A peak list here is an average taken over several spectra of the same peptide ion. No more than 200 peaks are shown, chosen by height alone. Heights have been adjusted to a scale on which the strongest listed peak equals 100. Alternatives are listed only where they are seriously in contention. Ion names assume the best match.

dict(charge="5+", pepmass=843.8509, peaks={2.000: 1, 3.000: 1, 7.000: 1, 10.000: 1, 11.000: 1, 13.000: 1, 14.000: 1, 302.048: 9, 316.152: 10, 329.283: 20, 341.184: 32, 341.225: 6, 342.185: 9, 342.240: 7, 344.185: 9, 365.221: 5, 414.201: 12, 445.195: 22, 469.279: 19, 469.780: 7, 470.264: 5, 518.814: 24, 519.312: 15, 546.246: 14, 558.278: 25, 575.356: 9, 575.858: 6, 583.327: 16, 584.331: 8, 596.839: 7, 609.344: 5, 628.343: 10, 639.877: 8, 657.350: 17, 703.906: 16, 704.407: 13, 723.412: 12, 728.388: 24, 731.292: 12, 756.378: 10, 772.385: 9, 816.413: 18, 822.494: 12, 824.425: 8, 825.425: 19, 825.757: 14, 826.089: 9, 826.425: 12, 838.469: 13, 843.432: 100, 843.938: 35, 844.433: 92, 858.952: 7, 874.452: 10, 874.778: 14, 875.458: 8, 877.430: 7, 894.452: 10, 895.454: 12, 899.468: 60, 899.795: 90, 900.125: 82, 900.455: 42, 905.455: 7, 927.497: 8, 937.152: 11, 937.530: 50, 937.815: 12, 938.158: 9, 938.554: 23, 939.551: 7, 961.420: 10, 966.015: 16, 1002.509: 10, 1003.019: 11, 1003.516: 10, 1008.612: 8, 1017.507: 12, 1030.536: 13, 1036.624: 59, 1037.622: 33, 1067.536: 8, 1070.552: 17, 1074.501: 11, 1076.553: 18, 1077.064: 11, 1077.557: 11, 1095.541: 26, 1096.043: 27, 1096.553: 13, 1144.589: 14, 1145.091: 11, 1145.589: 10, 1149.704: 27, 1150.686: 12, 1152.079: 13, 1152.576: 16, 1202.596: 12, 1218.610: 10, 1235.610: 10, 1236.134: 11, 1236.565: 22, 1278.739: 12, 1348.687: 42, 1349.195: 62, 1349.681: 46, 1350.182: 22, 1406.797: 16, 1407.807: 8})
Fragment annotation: 341.225 -> internal VLQ | 344.185 -> b3+ | 469.279 -> b8++ | 469.780 -> b8++ 13C | 470.264 -> internal VLQE | 518.814 -> b9++ | 519.312 -> b9++ 13C | 546.246 -> y4+ | 575.356 -> b10++ | 575.858 -> b10++ 13C | 628.343 -> b5+ | 703.906 -> b12++ | 704.407 -> b12++ 13C | 838.469 -> b7+ | 899.468 -> y22+++ | 899.795 -> y22+++ 13C | 900.125 -> y22+++ 13C2 | 900.455 -> y22+++ 13C3 | 937.152 -> y23+++ | 937.530 -> b8+ | 961.420 -> y7+ | 966.015 -> y15-NH3++ | 1008.612 -> a9+ | 1036.624 -> b9+ | 1037.622 -> b9+ 13C | 1074.501 -> y8+ | 1076.553 -> y17++ | 1077.064 -> y17++ 13C | 1077.557 -> y17++ 13C2 | 1149.704 -> b10+ | 1202.596 -> y9+ | 1235.610 -> y20++ | 1348.687 -> y22++ | 1349.195 -> y22++ 13C | 1349.681 -> y22++ 13C2 | 1350.182 -> y22++ 13C3 | 1406.797 -> b12+ | 1407.807 -> b12+ 13C
Likeliest peptide: TIEQRPLVVLQEIPEGNFFGKIIDYIKLMFHHWFG
Est. probability: 90%
Modifications: none
Chemical formula: C202H300N48O49S
Bond coverage: 14 of 34
From protein: D-alanyl-D-alanine carboxypeptidase DacA (dacA, P0AEB2)
Taxon: Escherichia coli

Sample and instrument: Sample: Escherichia coli. Ion dissociation was performed by HCD.